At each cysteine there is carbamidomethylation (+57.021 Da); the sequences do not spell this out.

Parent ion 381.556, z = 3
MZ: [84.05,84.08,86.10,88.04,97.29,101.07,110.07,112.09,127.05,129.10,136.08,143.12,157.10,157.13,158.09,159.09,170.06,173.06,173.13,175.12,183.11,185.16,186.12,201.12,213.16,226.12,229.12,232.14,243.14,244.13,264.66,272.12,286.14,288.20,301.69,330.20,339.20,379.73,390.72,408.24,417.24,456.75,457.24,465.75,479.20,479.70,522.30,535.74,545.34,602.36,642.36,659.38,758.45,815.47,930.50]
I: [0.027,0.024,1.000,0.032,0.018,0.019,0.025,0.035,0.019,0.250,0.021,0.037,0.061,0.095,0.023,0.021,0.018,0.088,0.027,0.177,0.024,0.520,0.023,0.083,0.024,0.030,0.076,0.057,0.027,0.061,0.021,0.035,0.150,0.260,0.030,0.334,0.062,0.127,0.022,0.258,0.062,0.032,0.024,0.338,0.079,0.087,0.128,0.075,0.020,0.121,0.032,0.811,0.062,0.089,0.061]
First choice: VLDGVGGKELR (confident)
Modified residues: none | Calculated monoisotopic mass: 1141.6455 Da | Explained intensity: 87% | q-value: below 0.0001 | Source protein: Alanine--tRNA ligase (alaS, Q9A5C1) | Species: Caulobacter vibrioides | Residues the ladder does not order: none
Fragment ions: {"175.12": "y1 +R", "288.20": "y2 +L", "417.24": "y3 +E", "545.34": "y4 +K", "602.36": "y5 +G", "301.69": "y5++", "659.38": "y6 +G", "330.20": "y6++", "758.45": "y7 +V", "379.73": "y7++", "815.47": "y8 +G", "408.24": "y8++", "930.50": "y9 +D", "465.75": "y9++", "522.30": "y10++ +L", "213.16": "b2 +VL", "158.09": "y1-NH3", "264.66": "y4-NH3++", "642.36": "y6-NH3", "456.75": "y9-H2O++", "457.24": "y9-NH3++", "185.16": "a2", "129.10": "GV-CO internal", "157.10": "GV internal", "173.06": "DG internal", "186.12": "GK internal", "201.12": "LD-CO internal", "229.12": "LD internal", "243.14": "GGK internal", "272.12": "DGV internal", "286.14": "LDG internal", "84.05": "imm E-H2O", "84.08": "imm K-NH3", "86.10": "imm L/I", "88.04": "imm D", "112.09": "imm R-NH3"}

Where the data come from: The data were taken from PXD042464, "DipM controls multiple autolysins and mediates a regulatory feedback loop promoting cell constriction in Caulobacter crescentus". Species of origin: Caulobacter vibrioides. The sample: strain: NA1000 derivative; material: cells; extract: anti-FLAG co-immunoprecipitation after formaldehyde crosslinking. Proteins were proteolysed with trypsin. Which instrument and fragmentation? Q Exactive Plus and HCD.